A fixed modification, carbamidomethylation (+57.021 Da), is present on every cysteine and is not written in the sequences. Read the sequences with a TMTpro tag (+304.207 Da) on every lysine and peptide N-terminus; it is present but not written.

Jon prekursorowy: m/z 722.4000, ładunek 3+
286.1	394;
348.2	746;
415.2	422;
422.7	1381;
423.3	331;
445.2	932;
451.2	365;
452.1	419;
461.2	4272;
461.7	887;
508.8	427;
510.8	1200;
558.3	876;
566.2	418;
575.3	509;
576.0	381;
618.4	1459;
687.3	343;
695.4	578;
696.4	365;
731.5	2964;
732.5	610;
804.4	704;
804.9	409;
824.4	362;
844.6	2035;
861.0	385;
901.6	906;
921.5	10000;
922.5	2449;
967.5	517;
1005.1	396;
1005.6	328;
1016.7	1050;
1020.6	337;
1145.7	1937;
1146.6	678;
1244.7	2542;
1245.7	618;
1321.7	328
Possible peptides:
1. ALEILGDEVPEHLAAAGR (firm, 99%)
Chemical formula: C89[13C]7H158N24[15N]2O30
Calculated monoisotopic mass: 2164.1813 Da
Mass error: -1.4 ppm
Backbone bonds with an ion: 12 of 17
From protein: Probable cell division protein WhiA (whiA, A0A291Q574)
Species: Streptomyces formicae
Precursor neutral mass: 2164.178 Da
Residues whose order the peaks leave open: A1-E3, G17-R18
Annotated peaks: 921.5: y9; 461.2: y9 2+; 731.5: b4; 1244.7: b9; 922.5: y9 M+1; 844.6: b5; 1145.7: b8; 618.4: b3; 422.7: b5 2+ or y12 3+; 510.8: y10 2+; 1016.7: b7; 445.2: y5; 901.6: b6; 558.3: y6; 804.4: b12 2+; 1146.6: b8 M+1; 1245.7: b9 M+1; 732.5: b4 M+1; 695.4: y7; 967.5: b16 2+; 575.3: y11 2+; 286.1: y3-NH3; 861.0: b13 2+; 824.4: y8; 1020.6: y10; 1321.7: y13

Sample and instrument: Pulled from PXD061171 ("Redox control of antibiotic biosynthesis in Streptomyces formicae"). Sample organism: Streptomyces formicae. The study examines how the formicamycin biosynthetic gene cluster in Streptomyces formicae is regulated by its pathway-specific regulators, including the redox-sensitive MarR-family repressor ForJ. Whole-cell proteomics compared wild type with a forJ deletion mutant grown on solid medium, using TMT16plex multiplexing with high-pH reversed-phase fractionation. Sample conditions: material: whole-cell biomass; medium: SFM agar; time: 5 days growth. enzyme=trypsin. Acquisition: CID on Orbitrap Eclipse. Fragments were measured at unit resolution, so match them within 0.5 m/z.